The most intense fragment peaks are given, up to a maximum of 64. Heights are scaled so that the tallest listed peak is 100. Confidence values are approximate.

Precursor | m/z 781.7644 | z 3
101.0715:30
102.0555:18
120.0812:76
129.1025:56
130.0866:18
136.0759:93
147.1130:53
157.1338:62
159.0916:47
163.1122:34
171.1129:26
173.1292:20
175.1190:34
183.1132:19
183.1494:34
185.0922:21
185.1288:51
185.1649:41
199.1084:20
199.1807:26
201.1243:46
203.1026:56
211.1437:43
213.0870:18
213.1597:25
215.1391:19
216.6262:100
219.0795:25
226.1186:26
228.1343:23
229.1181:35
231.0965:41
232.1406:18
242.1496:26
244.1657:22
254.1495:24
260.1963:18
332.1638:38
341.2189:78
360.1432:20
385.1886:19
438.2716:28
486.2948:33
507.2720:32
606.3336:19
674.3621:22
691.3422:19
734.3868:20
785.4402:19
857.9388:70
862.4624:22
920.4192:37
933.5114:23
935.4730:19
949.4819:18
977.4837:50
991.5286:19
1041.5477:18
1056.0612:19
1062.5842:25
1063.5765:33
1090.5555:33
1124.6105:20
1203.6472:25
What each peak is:
- y1 +R, 175.1190
- y2 +G, 232.1406
- y4 +QF, 507.2720
- y5 +V, 606.3336
- y6 +Q, 734.3868
- y7 +Q, 862.4624
- y8 +D, 977.4837
- y9 +L, 1090.5555
- y10 +L, 1203.6472
- b7, 785.4402
- b9 +QQ, 1041.5477
- y17-NH3²⁺, 991.5286
- imm Q, 101.0715
- imm E, 102.0555
- imm F, 120.0812
Best match: TDKVEVLQQVLLDQQVQFGR
Certainty: 99%
PTMs: none
Molecular formula: C103H171N29O33
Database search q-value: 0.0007
Protein: Lactotransferrin (Ltf, P08071)
Protein positions: 619-638

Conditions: Species listed for the study: Homo sapiens and Mus musculus. The peptides come from proteins digested with trypsin. Acquired with HCD fragmentation.